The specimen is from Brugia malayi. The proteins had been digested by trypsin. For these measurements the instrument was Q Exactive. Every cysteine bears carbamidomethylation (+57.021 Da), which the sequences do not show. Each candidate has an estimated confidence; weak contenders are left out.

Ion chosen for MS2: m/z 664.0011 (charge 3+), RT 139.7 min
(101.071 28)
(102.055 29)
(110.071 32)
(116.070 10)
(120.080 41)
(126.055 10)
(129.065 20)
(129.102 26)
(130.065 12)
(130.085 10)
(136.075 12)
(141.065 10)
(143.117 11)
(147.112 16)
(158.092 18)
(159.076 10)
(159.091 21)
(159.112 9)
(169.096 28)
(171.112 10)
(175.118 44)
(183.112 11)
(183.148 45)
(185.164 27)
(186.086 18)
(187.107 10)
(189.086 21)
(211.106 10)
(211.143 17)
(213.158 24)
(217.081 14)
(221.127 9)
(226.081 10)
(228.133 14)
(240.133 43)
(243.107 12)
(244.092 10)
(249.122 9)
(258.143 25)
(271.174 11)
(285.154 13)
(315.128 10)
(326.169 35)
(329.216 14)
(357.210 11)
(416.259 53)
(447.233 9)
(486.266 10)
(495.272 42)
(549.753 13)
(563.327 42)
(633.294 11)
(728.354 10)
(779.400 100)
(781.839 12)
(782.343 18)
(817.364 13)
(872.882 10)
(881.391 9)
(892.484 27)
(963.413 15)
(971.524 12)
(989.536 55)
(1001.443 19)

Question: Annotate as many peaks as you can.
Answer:
| m/z | ion |
|---|---|
| 101.071 | int. GA-CO |
| 102.055 | immonium E |
| 120.080 | immonium F |
| 129.065 | int. GA |
| 141.065 | int. SA-H2O |
| 143.117 | int. AV-CO |
| 158.092 | y1-NH3 |
| 159.076 | int. SA |
| 159.112 | a2 |
| 169.096 | b2-H2O |
| 171.112 | int. AV |
| 175.118 | y1 |
| 183.148 | int. PL-CO |
| 186.086 | int. NA |
| 187.107 | b2 |
| 189.086 | int. DT-CO |
| 211.143 | int. PL |
| 217.081 | int. DT |
| 221.127 | int. TF-CO |
| 240.133 | b3-H2O |
| 249.122 | int. TF |
| 258.143 | b3 |
| 271.174 | y2-NH3 |
| 285.154 | int. AVN |
| 315.128 | int. NAE |
| 326.169 | int. DPL |
| 329.216 | a4 |
| 357.210 | b4 |
| 416.259 | y4 |
| 486.266 | y9-H2O++ |
| 495.272 | y9++ |
| 563.327 | y5 |
| 728.354 | b8 |
| 779.400 | y7 |
| 892.484 | y8 |
| 971.524 | y9-H2O |
| 989.536 | y9 |
| 1001.443 | b11 |

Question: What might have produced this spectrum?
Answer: VSAVNAEGASDPLDTFGAIR - 0.99

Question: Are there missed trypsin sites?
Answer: Zero missed sites.

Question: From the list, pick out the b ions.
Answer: b2, b3, b4, b8 and b11.

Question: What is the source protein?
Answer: non-specific serine/threonine protein kinase (bma-unc-22, A0A0K0JSP5), residues 2744 to 2763.

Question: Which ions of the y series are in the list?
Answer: y1, y4, y5, y7, y8 and y9.